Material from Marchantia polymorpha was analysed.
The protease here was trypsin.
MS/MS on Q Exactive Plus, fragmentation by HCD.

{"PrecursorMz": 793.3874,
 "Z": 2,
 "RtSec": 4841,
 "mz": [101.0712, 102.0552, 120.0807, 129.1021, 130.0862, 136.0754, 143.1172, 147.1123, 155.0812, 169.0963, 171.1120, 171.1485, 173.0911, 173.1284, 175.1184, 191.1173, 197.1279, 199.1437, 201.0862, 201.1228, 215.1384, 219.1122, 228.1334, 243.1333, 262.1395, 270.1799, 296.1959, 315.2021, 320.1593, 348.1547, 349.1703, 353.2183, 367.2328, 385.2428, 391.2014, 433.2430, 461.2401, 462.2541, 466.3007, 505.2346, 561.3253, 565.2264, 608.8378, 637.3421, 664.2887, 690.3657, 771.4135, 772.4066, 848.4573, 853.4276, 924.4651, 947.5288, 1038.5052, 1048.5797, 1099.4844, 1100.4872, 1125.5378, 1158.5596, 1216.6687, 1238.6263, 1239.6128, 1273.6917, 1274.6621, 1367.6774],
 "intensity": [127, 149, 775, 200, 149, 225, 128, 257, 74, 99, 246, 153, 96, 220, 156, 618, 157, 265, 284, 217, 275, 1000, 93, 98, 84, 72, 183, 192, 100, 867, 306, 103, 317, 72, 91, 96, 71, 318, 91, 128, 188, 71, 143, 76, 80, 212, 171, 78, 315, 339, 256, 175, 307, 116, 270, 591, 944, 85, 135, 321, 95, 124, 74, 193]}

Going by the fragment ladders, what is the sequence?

Precursor record: m/z 793.3874 | charge 2+ | neutral mass 1584.760 Da.

y-ion series, C-terminus onward, starting at 19.018 (water plus a proton):
y1 147.1123: +128.0945 = K
y2 262.1395: +115.0272 = D
y3 349.1703: +87.0308 = S
y4 462.2541: +113.0838 = L/I
y5 561.3253: +99.0712 = V
y6 690.3657: +129.0404 = E
y7 853.4276: +163.0619 = Y
y8 924.4651: +71.0375 = A
y9 1038.5052: +114.0401 = N
y10 1125.5378: +87.0326 = S
y11 1238.6263: +113.0885 = L/I
y12 1367.6774: +129.0511 = E
The last y ion falls 218.09 short of MH+, which corresponds to a gap (could be A + F, or A + M(+15.99), or M + S, in either order)

The b ladder begins at 1.007 (a proton) and is read from the N-terminus:
b2 219.1122: +218.1049 = a gap (could be A + F, in either order)
b3 348.1547: +129.0425 = E
b4 461.2401: +113.0854 = L/I

So far the sequence reads [218.1049 Da]ELSNAYEVLSDK, with masses in place of the unread parts. Leu and Ile weigh the same, so both are written L.

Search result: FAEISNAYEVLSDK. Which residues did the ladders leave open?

FA weighs 218.106, for the gap of 218.1049.
Peptide mass: 1584.767 Da (calculated).

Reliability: 99%
Ions assigned:
mz,ion
102.0552,imm. E
120.0807,imm. F
129.1021,y1-H2O
130.0862,y1-NH3
136.0754,imm. Y
147.1123,y1
173.0911,internal-AE-CO
173.1284,internal-IS-CO
191.1173,a2
201.0862,internal-AE
201.1228,internal-IS
215.1384,internal-EI-CO
219.1122,b2
243.1333,internal-EI
262.1395,y2
320.1593,a3
348.1547,b3
349.1703,y3
433.2430,a4
461.2401,b4
462.2541,y4
561.3253,y5
690.3657,y6
853.4276,y7
924.4651,y8
1038.5052,y9
1125.5378,y10
1238.6263,y11
1367.6774,y12